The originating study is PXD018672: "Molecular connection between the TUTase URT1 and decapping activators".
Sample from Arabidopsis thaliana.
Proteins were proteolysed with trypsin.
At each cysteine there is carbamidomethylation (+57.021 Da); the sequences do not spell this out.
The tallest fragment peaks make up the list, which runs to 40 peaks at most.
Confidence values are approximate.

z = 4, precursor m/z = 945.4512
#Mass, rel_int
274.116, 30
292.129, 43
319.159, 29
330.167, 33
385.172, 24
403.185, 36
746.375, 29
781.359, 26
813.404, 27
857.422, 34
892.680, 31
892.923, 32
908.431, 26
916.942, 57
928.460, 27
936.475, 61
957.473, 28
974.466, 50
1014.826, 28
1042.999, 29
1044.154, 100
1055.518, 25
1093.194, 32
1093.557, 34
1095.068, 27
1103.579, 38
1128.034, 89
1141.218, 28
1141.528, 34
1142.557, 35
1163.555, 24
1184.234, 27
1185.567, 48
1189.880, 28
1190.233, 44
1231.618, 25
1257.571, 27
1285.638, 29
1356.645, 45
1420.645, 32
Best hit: LVFGSFSGDATQSLNGLHN(+0.98)GNLKYDSNQHEQLMR
Posterior probability: 0.85
Other candidates: something unlisted [0.15]
Molecular formula: C162H248N48O55S; Backbone bonds with an ion: 9 of 33; Order not fixed by the main ion series: L1-N15, G16-L17, G20-K23, N27-Q28, H29-R34
Fragment ions: 1128.03: y19(2+), 916.94: y15(2+), 974.47: y16(2+), 1142.56: y9, 330.17: y5-17(2+), 1420.65: y11, 1043.00: y17(2+), 813.40: y6, 1257.57: y10, 908.43: y15-17(2+), 1055.52: y8